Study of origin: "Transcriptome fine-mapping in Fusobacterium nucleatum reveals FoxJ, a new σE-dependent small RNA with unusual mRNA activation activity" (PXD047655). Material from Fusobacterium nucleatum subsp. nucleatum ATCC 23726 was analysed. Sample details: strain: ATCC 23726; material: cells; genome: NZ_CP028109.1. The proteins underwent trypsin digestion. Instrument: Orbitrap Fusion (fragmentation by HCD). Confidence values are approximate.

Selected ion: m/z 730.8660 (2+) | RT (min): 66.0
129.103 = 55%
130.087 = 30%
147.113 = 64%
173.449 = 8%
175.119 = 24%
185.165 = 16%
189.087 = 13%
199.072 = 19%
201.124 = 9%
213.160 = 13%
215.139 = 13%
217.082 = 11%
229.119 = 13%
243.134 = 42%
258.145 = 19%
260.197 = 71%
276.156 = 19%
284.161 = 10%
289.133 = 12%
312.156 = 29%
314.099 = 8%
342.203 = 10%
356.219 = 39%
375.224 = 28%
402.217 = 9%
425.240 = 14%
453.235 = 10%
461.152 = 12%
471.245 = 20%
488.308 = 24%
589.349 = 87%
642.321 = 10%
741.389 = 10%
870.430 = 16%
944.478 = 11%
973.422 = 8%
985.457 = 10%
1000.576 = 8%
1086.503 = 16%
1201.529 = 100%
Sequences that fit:
- DTDEVQRELDIK [99%]
PTMs: none
Formula: C60H101N17O25
Monoisotopic mass: 1459.7155 Da
Mass error: +1.4 ppm
Intensity explained: 61%
Bond coverage: 6 of 11
Organism: Fusobacterium nucleatum
Observed mass: 1459.717 Da
Stretches of unproven order: D1-T2, D3-E4, V5-E8
Labelled peaks:
| m/z | ion |
|---|---|
| 129.10 | y_1-H2O |
| 130.09 | y_1-NH3 |
| 147.11 | y_1 |
| 189.09 | a_2 |
| 199.07 | b_2-H2O |
| 201.12 | internal EV-CO |
| 215.14 | internal EL-CO |
| 217.08 | b_2 |
| 229.12 | internal EV |
| 243.13 | internal EL |
| 260.20 | y_2 |
| 314.10 | b_3-H2O |
| 342.20 | internal LDI |
| 375.22 | y_3 |
| 461.15 | b_4 |
| 471.25 | internal ELDI |
| 488.31 | y_4 |
| 973.42 | b_8 |
| 1000.58 | y_8 |
| 1086.50 | b_9 |
| 1201.53 | b_10 |